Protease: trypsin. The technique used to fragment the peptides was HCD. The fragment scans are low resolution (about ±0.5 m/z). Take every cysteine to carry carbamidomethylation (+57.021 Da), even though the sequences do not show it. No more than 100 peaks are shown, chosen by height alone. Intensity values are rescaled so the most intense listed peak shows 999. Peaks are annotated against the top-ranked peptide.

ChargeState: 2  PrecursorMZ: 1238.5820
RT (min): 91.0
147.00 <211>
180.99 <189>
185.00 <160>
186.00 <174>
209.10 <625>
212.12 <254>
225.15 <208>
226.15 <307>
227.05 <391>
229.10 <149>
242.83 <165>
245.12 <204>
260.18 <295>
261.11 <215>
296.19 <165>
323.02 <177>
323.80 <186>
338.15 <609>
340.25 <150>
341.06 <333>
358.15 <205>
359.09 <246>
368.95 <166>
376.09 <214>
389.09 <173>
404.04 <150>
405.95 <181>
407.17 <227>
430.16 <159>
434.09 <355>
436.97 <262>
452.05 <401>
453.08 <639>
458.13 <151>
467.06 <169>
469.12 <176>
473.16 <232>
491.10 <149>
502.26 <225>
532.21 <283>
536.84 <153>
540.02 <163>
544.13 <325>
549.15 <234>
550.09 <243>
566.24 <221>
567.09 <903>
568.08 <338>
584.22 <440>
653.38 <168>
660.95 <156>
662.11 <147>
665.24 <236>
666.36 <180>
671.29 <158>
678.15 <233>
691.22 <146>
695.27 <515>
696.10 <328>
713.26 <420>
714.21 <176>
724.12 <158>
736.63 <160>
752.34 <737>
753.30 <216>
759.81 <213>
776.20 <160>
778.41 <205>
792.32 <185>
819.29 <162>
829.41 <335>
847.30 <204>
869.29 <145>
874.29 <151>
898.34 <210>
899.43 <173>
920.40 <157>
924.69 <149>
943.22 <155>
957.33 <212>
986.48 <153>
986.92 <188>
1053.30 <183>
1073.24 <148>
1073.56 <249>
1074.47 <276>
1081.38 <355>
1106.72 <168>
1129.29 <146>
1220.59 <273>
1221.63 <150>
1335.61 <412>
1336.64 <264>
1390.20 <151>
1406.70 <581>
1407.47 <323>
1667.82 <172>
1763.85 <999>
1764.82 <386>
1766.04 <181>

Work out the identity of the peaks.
[(147.00, "y1 +K"), (260.18, "y2 +L"), (389.09, "y3 +E"), (502.26, "y4 +L"), (665.24, "y5 +Y"), (752.34, "y6 +S"), (899.43, "y7 +F"), (986.48, "y8 +S"), (1073.56, "y9 +S"), (1220.59, "y10 +F"), (1335.61, "y11 +D"), (1406.70, "y12 +A"), (1763.85, "y15 +PFL"), (227.05, "b2 +EP"), (713.26, "b6"), (957.33, "b8 +PF"), (209.10, "b2-H2O"), (338.15, "b3-H2O"), (453.08, "b4-H2O"), (567.09, "b5-H2O"), (695.27, "b6-H2O"), (792.32, "b7-H2O"), (568.08, "b5-H2O isotope"), (714.21, "b6 isotope"), (753.30, "y6 isotope"), (1221.63, "y10 isotope"), (1336.64, "y11 isotope"), (1764.82, "y15 isotope")]

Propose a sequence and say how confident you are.
EPEDNQPFLADFSSFSYLELK, probability 99%